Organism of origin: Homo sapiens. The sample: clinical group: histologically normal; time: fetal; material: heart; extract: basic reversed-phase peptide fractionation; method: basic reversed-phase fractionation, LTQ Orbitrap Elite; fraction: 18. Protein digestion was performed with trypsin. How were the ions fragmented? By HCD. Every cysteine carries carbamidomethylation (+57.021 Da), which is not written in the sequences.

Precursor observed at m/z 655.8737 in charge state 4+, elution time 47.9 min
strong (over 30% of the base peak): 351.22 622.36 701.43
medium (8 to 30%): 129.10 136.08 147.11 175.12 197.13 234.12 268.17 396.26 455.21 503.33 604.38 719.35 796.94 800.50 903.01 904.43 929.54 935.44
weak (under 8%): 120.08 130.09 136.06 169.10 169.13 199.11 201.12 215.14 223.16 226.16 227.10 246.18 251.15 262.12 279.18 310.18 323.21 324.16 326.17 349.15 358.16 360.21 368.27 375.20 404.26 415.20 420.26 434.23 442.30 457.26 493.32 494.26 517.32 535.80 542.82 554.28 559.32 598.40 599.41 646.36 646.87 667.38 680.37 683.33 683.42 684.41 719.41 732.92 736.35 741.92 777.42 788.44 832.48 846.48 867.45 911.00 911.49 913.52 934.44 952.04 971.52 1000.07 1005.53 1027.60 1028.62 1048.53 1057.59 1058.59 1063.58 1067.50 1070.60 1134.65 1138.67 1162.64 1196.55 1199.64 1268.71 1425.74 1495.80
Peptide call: KPAVPEPPPPKPVEEVEVPTVTKR
ID confidence: confident
Modified residues: none
Theoretical neutral mass: 2619.4636 Da
Mass error: +0.8 ppm
Explained intensity: 63%
Cleavages seen: 17 of 23
Neutral mass: 2619.466 Da
Peak annotations: 169.10 int. PA, 169.13 int. VP-CO, 175.12 y1, 197.13 int. VP, 199.11 int. PT, 201.12 int. TV, 226.16 b2, 227.10 int. PE, 268.17 int. PAV, 279.18 b3-H2O, 323.21 int. PPK, 324.16 int. PEP, 326.17 int. VPE, 351.22 y6(2+), 358.16 int. VEE, 360.21 b7(2+), 368.27 a4, 396.26 b4, 404.26 y3, 420.26 int. PPPK, 455.21 int. PVEE, 457.26 b9(2+), 493.32 b5, 494.26 int. PAVPE, 503.33 y4, 517.32 int. PPPPK, 554.28 int. PVEEV, 604.38 y5, 622.36 b6, 683.33 int. PVEEVE, 683.42 y6-H2O, 684.41 y6-NH3, 701.43 y6, 719.41 b7, 741.92 y13(2+), 788.44 b15-NH3(2+), 796.94 b15(2+), 800.50 y7, 846.48 b16(2+), 903.01 y16(2+), 911.00 b17(2+), 913.52 b9, 929.54 y8, 1000.07 y18(2+), 1028.62 y9, 1138.67 b11, 1162.64 y21(2+)